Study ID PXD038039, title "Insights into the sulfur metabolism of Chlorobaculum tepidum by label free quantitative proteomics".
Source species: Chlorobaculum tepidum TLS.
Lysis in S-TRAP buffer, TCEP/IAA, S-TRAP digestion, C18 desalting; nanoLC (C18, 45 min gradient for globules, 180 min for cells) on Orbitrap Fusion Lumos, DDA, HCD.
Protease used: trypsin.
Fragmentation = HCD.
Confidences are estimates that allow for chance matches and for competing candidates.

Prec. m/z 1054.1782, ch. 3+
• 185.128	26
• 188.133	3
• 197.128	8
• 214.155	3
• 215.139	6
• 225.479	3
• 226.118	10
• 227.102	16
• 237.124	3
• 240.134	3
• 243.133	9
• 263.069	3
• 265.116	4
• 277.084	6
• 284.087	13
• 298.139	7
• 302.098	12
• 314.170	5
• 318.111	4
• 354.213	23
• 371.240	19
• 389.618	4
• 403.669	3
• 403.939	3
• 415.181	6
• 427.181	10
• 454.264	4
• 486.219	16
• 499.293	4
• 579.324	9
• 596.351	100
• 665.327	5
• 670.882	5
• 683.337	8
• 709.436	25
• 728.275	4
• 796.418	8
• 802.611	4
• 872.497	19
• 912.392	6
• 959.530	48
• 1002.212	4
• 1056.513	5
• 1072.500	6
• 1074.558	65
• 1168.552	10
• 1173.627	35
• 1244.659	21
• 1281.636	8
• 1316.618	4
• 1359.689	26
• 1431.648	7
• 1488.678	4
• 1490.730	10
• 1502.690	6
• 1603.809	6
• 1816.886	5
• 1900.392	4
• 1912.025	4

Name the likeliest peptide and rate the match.
ALEGDPEAEKQIM(+15.99)ELMDAVDSYIPQPVR
Posterior probability: 99%

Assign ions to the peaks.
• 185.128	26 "b(2)"
• 188.133	3 "none"
• 197.128	8 "internal PV"
• 214.155	3 "none"
• 215.139	6 "internal LE-CO"
• 225.479	3 "none"
• 226.118	10 "internal PQ"
• 227.102	16 "internal PE"
• 237.124	3 "none"
• 240.134	3 "none"
• 243.133	9 "internal LE"
• 263.069	3 "none"
• 265.116	4 "none"
• 277.084	6 "internal M(+15.99)E"
• 284.087	13 "internal EGD-H2O"
• 298.139	7 "internal PEA"
• 302.098	12 "internal EGD"
• 314.170	5 "b(3)"
• 318.111	4 "internal MDA"
• 354.213	23 "y(3)-NH3"
• 371.240	19 "y(3)"
• 389.618	4 "none"
• 403.669	3 "none"
• 403.939	3 "none"
• 415.181	6 "internal LEGD"
• 427.181	10 "internal PEAE"
• 454.264	4 "none"
• 486.219	16 "b(5)"
• 499.293	4 "y(4)"
• 579.324	9 "y(5)-NH3"
• 596.351	100 "y(5)"
• 665.327	5 "none"
• 670.882	5 "none"
• 683.337	8 "internal PEAEKQ"
• 709.436	25 "y(6)"
• 728.275	4 "none"
• 796.418	8 "none"
• 802.611	4 "none"
• 872.497	19 "y(7)"
• 912.392	6 "b(9)"
• 959.530	48 "y(8)"
• 1002.212	4 "none"
• 1056.513	5 "none"
• 1072.500	6 "none"
• 1074.558	65 "y(9)"
• 1168.552	10 "b(11)"
• 1173.627	35 "y(10)"
• 1244.659	21 "y(11)"
• 1281.636	8 "b(12)"
• 1316.618	4 "none"
• 1359.689	26 "y(12)"
• 1431.648	7 "none"
• 1488.678	4 "none"
• 1490.730	10 "y(13)"
• 1502.690	6 "none"
• 1603.809	6 "y(14)"
• 1816.886	5 "none"
• 1900.392	4 "none"
• 1912.025	4 "none"